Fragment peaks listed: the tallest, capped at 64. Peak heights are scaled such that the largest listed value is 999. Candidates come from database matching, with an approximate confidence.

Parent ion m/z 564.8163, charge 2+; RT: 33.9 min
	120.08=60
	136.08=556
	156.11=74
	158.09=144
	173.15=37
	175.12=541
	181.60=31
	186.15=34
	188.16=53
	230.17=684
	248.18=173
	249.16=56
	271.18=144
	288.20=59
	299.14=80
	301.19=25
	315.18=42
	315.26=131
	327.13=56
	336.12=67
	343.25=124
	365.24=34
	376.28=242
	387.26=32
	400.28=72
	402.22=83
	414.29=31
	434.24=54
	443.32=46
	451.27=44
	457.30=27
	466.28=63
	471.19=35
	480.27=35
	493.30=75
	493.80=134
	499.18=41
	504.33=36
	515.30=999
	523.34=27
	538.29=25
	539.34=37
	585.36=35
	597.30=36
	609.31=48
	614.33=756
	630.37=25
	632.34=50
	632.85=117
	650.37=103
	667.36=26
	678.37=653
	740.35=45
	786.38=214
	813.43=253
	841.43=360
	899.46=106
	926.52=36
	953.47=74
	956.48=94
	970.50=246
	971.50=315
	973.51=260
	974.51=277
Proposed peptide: (+229.16)-IGDYYLR - 0.99
Mods: a TMT 6/10/11-plex tag on the N-terminus
Calculated monoisotopic mass: 1127.6178 Da
Protein match: DnaJ heat shock protein family (Hsp40) member C13 (Dnajc13, A0A8I6AFJ7)
Protein positions: 835-841
Taxon: Rattus norvegicus
Observed mass: 1127.618 Da
Residues the ladder does not order: none
Peaks accounted for:
y1+	175.12
y2+	288.20
y3+	451.27
y4+	614.33
y6+	786.38
b1+	343.25
b2+	400.28
b3+	515.30
b4+	678.37
b5+	841.43
y1-NH3+	158.09
y2-NH3+	271.18
y3-NH3+	434.24
y4-NH3+	597.30
a1+	315.26
a4+	650.37
a5+	813.43
int. YY-CO	299.14
int. YY	327.13
int. GDY	336.12
int. GDYY	499.18
imm Y	136.08
tag ion	230.17

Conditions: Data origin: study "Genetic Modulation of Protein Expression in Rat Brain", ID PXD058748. organism=Rattus norvegicus. Experimental condition: material: whole brain. Digest: trypsin. Which instrument and fragmentation? Orbitrap Fusion and HCD.